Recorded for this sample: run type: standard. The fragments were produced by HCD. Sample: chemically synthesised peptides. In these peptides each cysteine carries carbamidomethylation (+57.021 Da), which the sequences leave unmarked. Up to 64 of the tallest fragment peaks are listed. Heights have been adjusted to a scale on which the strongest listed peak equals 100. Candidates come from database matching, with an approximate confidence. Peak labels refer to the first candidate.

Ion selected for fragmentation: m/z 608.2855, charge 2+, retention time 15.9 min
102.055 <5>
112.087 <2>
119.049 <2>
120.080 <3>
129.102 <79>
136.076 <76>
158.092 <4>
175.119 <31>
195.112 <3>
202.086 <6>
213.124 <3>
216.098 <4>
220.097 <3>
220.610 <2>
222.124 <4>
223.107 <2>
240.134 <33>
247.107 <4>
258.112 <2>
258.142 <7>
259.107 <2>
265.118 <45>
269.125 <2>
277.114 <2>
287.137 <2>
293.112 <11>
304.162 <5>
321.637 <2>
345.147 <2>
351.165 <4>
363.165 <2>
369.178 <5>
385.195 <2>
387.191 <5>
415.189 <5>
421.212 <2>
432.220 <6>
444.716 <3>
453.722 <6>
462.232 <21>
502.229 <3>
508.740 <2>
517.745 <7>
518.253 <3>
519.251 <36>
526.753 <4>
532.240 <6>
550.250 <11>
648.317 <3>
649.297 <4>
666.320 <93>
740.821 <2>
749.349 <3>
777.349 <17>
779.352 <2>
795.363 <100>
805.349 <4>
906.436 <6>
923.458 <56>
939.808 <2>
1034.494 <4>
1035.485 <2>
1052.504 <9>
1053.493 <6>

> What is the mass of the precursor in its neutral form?
M = (m/z − 1.00728) × 2 = 1214.556 Da.

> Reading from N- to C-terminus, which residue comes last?
Arginine, symbol R.

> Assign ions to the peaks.
y1 +R 175.119
y2 +E 304.162
y3 +Q 432.220
y4 +S 519.251
y5 +F 666.320
y6 +E 795.363
y7 +K 923.458
y7^2+ 462.232
y8 +E 1052.504
y8^2+ 526.753
b2 +YE 293.112
b3 +K 421.212
b4 +E 550.250
y1-NH3 158.092
y2-NH3 287.137
y3-NH3 415.189
y4-NH3 502.229
y5-NH3 649.297
y6-H2O 777.349
y7-NH3 906.436
y7-NH3^2+ 453.722
y8-H2O 1034.494
y8-H2O^2+ 517.745
b4-H2O 532.240
a2 265.118
internal SQ 216.098
internal EK-H2O 240.134
internal EK 258.142
internal FSQ 363.165
imm(E) 102.055
imm(R-NH3) 112.087
imm(F) 120.080
imm(Y) 136.076

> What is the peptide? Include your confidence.
YEKEFSQER
Confidence: near certain

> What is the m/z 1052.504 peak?
m/z 1052.504, ion y8, the last 8 residues (EKEFSQER), charge 1+.

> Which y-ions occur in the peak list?
y1, y2, y3, y4, y5, y6, y7 and y8.